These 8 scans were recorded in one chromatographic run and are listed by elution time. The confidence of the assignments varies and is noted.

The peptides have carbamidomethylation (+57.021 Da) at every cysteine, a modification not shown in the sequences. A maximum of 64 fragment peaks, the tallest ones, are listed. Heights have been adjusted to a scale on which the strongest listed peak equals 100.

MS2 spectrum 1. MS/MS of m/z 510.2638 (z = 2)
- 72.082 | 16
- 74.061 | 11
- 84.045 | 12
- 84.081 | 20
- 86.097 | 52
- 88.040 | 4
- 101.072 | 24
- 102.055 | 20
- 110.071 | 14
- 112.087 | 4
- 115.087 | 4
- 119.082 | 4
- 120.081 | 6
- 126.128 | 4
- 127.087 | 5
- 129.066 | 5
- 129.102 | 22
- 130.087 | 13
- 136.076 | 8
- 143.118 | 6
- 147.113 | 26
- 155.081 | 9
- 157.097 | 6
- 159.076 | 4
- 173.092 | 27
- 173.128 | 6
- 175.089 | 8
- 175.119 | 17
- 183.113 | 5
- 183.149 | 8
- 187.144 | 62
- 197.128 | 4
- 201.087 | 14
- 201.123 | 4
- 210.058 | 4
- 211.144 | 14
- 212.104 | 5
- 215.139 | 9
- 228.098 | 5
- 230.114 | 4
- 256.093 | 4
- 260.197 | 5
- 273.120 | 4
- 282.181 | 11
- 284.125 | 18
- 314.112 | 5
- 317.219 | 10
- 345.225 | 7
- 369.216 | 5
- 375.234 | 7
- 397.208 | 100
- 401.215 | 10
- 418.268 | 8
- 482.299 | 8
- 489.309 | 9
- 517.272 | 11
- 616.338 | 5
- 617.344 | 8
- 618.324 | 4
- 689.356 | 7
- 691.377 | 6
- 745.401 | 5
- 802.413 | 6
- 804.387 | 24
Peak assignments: a1 (74.061), immonium Q-17 (84.045), immonium L/I (86.097), immonium D (88.040), immonium Q (101.072), immonium R-17 (112.087), y1 (175.119), a2 (187.144), b2-18 (197.128), b2 (215.139), y3 (375.234), y5 (618.324), y6 (689.356), y7 (804.387)
Best candidate: TLDAQDLSR with an M+1 precursor
Match confidence: 0.75

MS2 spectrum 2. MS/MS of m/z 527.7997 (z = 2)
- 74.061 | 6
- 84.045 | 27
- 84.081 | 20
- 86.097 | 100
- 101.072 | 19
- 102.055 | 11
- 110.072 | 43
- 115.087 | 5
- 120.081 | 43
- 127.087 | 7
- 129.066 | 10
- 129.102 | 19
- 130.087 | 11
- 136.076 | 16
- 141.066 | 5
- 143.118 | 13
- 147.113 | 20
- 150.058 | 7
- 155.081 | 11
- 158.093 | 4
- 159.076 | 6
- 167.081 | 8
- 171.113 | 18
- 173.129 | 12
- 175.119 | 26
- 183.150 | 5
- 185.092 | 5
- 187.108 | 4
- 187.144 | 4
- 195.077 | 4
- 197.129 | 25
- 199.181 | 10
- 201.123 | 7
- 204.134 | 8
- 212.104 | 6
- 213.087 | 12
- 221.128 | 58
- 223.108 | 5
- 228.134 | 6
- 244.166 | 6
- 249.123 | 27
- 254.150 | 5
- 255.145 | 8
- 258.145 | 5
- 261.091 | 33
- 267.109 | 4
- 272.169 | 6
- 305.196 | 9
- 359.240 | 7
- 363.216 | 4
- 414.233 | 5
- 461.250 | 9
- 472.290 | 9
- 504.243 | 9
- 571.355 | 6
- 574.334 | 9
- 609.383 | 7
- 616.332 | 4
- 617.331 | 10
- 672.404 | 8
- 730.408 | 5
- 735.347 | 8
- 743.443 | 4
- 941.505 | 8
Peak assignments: immonium Q-17 (84.045), immonium K-17 (84.081), immonium L/I (86.097), immonium Q (101.072), y1-18 (129.102), y1-17 (130.087), a2 (143.118), y1 (147.113), b2 (171.113), internal GGP (212.104), b3 (228.134), y7^2 (414.233), y4 (504.243), y5 (617.331), y6 (730.408), y9 (941.505)
Best candidate: IGGPLLNQDK
Match confidence: 0.95
Explained intensity: 35%; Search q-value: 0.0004; Stretches of unproven order: N7-D9

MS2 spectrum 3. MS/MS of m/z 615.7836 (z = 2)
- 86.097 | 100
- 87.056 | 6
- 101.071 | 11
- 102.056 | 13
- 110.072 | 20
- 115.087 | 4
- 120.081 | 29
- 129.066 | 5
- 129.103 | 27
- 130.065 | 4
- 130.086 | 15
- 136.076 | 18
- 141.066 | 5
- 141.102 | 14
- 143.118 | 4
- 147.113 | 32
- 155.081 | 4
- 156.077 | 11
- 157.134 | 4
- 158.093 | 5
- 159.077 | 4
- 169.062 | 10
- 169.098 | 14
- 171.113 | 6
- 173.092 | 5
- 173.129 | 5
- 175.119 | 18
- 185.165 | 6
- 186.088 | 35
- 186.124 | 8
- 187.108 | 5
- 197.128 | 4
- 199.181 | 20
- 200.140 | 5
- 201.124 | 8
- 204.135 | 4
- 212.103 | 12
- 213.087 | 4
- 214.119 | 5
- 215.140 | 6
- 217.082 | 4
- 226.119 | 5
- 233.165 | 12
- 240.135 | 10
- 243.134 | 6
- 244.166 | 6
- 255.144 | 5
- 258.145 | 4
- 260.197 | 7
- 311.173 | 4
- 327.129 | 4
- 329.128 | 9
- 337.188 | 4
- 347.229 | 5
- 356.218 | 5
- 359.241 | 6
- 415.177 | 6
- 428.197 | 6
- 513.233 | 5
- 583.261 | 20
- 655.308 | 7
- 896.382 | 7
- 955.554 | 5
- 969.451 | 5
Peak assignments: immonium N (87.056), immonium H (110.072), immonium F (120.081), y1 (156.077), a2 (158.093), b2-17 (169.062), b2 (186.088), y2 (255.144), internal PAC (329.128), y3 (415.177), internal PACV (428.197), y5 (583.261)
Best candidate: ANVDTFPACVH
Match confidence: 0.99
Explained intensity: 24%; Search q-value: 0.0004; Stretches of unproven order: A1-N2, V3-F6, P7-A8

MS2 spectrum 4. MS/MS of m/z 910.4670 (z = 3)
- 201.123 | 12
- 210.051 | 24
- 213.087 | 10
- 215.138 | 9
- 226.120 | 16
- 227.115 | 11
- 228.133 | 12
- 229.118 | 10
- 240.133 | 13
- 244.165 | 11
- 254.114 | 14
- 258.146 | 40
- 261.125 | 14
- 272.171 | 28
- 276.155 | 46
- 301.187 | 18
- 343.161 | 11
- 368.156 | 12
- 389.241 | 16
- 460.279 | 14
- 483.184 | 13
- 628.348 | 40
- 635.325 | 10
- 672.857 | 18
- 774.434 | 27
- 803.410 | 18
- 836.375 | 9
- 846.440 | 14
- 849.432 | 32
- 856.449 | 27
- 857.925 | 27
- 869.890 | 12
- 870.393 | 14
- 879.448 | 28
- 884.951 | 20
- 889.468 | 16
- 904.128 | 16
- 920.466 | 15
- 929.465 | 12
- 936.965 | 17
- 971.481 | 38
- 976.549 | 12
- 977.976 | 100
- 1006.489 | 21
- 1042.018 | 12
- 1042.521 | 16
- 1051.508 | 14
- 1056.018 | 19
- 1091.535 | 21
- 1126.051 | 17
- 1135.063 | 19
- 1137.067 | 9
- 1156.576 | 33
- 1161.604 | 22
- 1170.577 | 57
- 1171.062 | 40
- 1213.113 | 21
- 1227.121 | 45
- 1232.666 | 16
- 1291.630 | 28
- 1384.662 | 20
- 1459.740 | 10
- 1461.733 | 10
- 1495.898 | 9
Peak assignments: internal DL-28 (201.123), b2-17 (227.115), internal QV (228.133), internal DL (229.118), y2-18 (258.146), y2 (276.155), internal QVD (343.161), y3 (389.241), y4 (460.279), b6 (628.348), b12^2 (635.325), y13^2 (672.857), y8 (774.434), b8 (856.449), y17^2 (879.448), b16^2 (884.951), y9 (889.468), p-18^3 (904.128), b17^2 (920.466), y18^2 (936.965), b9 (971.481), b18^2 (977.976), b19^2 (1006.489), y20-18^2 (1042.018), b10 (1042.521), b20^2 (1056.018), b21^2 (1091.535), b22-18^2 (1126.051), b22^2 (1135.063), y22^2 (1137.067), b11 (1170.577), b24^2 (1227.121), b25^2 (1291.630), b13 (1384.662), y14 (1459.740)
Best candidate: SRLVGDLDDAQVDVERAN(deam)GVASALEK with an M+1 precursor
Match confidence: 0.90
Explained intensity: 63%; Stretches of unproven order: S1-V4, G5-D6, L7-D8, V14-R16

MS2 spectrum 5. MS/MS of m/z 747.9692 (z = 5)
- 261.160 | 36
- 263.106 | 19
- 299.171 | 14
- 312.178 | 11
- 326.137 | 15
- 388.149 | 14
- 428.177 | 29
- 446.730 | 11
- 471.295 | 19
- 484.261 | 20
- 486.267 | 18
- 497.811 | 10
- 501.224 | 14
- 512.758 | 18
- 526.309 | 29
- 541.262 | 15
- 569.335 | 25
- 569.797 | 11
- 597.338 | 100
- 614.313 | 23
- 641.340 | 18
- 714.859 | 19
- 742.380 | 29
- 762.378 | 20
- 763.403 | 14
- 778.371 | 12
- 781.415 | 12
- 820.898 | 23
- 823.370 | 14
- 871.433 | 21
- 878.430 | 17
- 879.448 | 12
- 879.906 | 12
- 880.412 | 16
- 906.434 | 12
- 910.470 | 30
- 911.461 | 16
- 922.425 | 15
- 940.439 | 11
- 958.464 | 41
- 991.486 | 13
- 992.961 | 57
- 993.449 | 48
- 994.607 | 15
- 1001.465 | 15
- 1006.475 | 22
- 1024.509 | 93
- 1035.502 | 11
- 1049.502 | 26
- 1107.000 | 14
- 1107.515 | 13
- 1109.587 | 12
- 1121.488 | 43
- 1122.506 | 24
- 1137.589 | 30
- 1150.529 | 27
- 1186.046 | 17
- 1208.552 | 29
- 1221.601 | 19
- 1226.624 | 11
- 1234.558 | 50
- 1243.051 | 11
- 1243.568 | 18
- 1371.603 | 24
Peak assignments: b5^2 (299.171), y2 (312.178), internal NASD (388.149), internal PSEN (428.177), b8-18^2 (446.730), b4 (484.261), internal PEHH (501.224), b9^2 (512.758), y4 (526.309), y13^3 (541.262), b5 (597.338), y5 (641.340), y6 (742.380), b7-18 (763.403), b7 (781.415), y7 (871.433), y14^2 (879.906), y14^2+i (880.412), b8 (910.470), y8-18 (940.439), y8 (958.464), y16^2 (992.961), b9-18 (1006.475), b9 (1024.509), y17^2 (1049.502), y18^2 (1107.000), a10 (1109.587), b10 (1137.589), y19^2 (1150.529), y20^2 (1186.046), y10 (1208.552), y21-17^2 (1234.558), y21^2 (1243.051), y11 (1371.603)
Best candidate: REPTLPSENILNASDLPEHHLYSYSETDTIHR with an M+1 precursor
Match confidence: 0.95
Explained intensity: 61%; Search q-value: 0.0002; Stretches of unproven order: R1-T4, P6-S7, P17-E18, H20-L21, S23-Y24, T29-I30, H31-R32

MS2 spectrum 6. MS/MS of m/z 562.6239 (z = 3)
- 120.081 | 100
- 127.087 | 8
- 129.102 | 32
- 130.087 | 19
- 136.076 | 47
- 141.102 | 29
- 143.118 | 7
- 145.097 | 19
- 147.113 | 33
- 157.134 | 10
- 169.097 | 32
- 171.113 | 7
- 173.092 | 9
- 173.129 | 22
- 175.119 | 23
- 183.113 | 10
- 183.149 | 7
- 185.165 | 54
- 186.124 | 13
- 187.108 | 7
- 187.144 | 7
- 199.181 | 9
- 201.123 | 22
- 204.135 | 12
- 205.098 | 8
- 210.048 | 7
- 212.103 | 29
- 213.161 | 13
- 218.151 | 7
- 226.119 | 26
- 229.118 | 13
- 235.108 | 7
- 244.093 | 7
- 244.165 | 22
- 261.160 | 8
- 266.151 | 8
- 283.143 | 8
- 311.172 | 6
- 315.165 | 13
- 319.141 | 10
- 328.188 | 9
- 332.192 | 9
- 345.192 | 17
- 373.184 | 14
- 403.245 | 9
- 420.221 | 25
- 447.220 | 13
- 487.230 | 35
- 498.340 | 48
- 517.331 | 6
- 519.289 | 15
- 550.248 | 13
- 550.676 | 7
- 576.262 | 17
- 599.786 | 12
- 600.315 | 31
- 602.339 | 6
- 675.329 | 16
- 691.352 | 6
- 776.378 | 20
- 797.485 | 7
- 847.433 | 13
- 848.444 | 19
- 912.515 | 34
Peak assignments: immonium F (120.081), y1-18 (129.102), y1-17 (130.087), a2 (141.102), y1 (147.113), b2 (169.097), y2-18 (186.124), y2-17 (187.108), y2 (204.135), b3 (226.119), internal PNV (311.172), y3-17 (315.165), internal GFN (319.141), y3 (332.192), a4 (345.192), b4 (373.184), y4 (447.220), b5 (487.230), y5 (576.262), b6 (600.315), y6 (675.329), y7 (776.378)
Best candidate: (+26)-AAGFNLPNVTVEDQGK
Match confidence: 0.90
Explained intensity: 45%; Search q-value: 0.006; Stretches of unproven order: A1-A2, P7-V9

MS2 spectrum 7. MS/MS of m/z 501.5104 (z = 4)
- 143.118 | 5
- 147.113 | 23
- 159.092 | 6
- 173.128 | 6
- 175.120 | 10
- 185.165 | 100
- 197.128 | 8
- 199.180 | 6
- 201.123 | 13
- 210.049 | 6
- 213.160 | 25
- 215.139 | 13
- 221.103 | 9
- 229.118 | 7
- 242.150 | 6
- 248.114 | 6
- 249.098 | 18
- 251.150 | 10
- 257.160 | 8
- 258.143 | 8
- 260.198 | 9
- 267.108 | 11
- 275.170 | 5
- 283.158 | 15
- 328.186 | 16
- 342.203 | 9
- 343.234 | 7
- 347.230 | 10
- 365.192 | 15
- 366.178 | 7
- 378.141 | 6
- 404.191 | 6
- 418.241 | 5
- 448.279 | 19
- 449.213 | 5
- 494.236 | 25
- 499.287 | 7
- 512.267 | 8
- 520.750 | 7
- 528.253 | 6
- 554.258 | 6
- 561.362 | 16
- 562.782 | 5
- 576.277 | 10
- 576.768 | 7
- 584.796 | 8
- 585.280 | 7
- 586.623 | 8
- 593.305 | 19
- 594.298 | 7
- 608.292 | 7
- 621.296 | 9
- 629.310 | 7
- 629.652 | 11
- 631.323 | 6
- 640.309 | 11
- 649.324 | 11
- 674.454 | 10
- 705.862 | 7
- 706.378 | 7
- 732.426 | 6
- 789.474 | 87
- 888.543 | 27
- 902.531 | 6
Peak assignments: y1 (147.113), y2-18 (257.160), y2-17 (258.143), y2 (275.170), internal EVI (342.203), b3 (365.192), internal HEV (366.178), b4 (494.236), y4-17 (499.287), y9^2 (528.253), b5-17 (576.277), y10^2 (584.796), b5 (593.305), y11-18^2 (640.309), y11^2 (649.324), y12^2 (705.862), b6 (706.378)
Best candidate: VQHEVIELTATIDQLQK + a calcium ion in place of two protons (+37.947 Da) (site open)
Match confidence: 0.90

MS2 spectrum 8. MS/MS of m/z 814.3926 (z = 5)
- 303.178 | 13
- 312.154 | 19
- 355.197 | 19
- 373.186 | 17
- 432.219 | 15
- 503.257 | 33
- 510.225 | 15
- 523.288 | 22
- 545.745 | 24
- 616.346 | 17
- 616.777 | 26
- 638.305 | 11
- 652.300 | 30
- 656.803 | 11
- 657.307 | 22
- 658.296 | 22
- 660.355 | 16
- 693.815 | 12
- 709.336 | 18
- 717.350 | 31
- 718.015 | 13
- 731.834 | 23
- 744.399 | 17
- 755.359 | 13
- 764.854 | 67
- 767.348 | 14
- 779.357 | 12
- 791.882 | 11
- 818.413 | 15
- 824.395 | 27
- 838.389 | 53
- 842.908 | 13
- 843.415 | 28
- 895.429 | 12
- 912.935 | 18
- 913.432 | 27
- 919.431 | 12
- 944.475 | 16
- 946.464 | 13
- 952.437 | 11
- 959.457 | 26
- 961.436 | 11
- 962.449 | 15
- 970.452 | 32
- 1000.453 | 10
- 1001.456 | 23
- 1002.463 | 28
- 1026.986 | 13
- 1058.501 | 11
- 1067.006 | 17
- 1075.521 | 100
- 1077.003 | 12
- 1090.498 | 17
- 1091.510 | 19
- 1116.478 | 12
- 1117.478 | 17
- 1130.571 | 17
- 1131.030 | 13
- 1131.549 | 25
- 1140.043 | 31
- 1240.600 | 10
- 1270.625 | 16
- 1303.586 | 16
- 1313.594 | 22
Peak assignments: internal PEK (355.197), b11^3 (373.186), y4 (523.288), b12^2 (616.777), b13^2 (652.300), y5 (660.355), y18^3 (717.350), y12^2 (755.359), b15^2 (764.854), y7 (818.413), b16^2 (838.389), y15^2 (912.935), y15^2+i (913.432), y8 (946.464), b18^2 (959.457), y16-18^2 (961.436), b10-18 (962.449), y16^2 (970.452), y17^2 (1026.986), y18-17^2 (1067.006), y18^2 (1075.521), y19-18^2 (1131.030), y19-17^2 (1131.549), y19^2 (1140.043), b24-18^2 (1270.625), b13 (1303.586)
Best candidate: AAAPEKPDAEHDAPQFIEPLDSIDRMEFQSAHFQTK with an M+1 precursor
Match confidence: 0.90
Explained intensity: 52%; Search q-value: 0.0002; Stretches of unproven order: A1-H11, P14-Q15, S22-D24, R25-F28, S30-A31, F33-K36

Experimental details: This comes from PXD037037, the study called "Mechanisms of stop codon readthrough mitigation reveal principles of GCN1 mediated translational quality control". Species listed for the study: Caenorhabditis elegans and Homo sapiens. Digestion of the proteins employed trypsin. Spectra from Q Exactive HF, fragmentation method HCD.